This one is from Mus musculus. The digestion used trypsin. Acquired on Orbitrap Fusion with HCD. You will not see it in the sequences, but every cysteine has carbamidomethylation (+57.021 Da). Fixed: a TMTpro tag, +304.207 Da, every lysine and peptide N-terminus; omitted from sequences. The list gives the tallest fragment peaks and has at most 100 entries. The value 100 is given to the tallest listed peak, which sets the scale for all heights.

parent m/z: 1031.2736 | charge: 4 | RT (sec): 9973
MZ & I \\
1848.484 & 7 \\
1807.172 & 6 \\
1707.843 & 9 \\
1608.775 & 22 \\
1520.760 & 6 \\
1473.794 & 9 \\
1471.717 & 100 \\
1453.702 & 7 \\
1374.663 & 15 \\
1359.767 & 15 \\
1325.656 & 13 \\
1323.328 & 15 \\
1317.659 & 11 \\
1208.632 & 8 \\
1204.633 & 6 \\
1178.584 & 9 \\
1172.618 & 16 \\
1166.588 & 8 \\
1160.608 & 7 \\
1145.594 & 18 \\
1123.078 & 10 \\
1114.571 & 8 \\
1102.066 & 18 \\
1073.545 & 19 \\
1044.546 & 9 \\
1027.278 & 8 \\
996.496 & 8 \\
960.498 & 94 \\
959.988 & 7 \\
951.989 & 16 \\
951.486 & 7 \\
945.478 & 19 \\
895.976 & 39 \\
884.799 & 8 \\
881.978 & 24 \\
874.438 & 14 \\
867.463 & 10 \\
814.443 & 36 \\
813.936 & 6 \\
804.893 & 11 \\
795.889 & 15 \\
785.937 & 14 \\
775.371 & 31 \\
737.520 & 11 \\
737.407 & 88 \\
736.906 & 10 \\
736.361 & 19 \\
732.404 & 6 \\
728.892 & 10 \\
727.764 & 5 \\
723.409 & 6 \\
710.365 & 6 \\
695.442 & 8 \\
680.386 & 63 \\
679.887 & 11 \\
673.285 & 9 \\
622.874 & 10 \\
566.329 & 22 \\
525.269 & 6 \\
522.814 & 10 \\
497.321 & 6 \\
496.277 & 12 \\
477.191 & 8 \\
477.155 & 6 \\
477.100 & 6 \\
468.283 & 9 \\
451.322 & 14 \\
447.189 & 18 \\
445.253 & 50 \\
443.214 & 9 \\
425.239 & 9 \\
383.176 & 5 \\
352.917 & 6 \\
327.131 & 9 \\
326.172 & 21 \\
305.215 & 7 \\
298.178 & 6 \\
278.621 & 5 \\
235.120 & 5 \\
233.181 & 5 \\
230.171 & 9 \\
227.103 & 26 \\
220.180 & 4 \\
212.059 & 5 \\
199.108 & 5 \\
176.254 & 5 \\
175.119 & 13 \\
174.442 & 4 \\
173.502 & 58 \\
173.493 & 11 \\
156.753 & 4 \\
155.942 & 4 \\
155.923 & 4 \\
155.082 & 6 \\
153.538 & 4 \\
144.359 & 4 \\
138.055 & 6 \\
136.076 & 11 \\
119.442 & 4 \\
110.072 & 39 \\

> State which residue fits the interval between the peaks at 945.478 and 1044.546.
The residue mass of valine (V) is 99.068, which matches the gap of 99.068.

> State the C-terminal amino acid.
The residue is arginine (R).

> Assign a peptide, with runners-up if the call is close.
KCFSIDNPGYEPEVVAVHPGGDTVAVGGTDGNVR, 99%

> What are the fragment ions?
175.119: y_1, 445.253: y_4, 775.371: y_8, 874.438: y_9, 945.478: y_10, 1044.546: y_11, 1145.594: y_12, 1374.663: y_15, 1471.717: y_16, 736.361: y_16++, 1608.775: y_17, 804.893: y_17++, 1707.843: y_18, 1102.066: y_23++, 1166.588: y_24++, 737.520: b_1, 522.814: b_3++, 566.329: b_4++, 622.874: b_5++, 1359.767: b_6, 680.386: b_6++, 1473.794: b_7, 737.407: b_7++, 785.937: b_8++, 814.443: b_9++, 895.976: b_10++, 960.498: b_11++, 1073.545: b_13++, 1123.078: b_14++, 1172.618: b_15++, 1453.702: y_16-H2O, 795.889: y_17-H2O++, 728.892: b_7-NH3++, 951.486: b_11-H2O++, 951.989: b_11-NH3++, 1114.571: b_14-NH3++, 155.082: PG internal, 199.108: EP-CO internal, 227.103: EP internal, 235.120: HP internal, 326.172: PEV internal, 327.131: DNP internal, 425.239: PEVV internal, 447.189: PGYE internal, 496.277: PEVVA internal, 673.285: PGYEPE internal, 110.072: imm H, 136.076: imm Y, 305.215: whole tag

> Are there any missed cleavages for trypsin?
Missed after K1; count 1.

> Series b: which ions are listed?
b1, b3, b4, b5, b6, b7, b8, b9, b10, b11, b13, b14 and b15.

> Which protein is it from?
WD repeat-containing protein 1 (Wdr1, O88342), residues 437 to 470.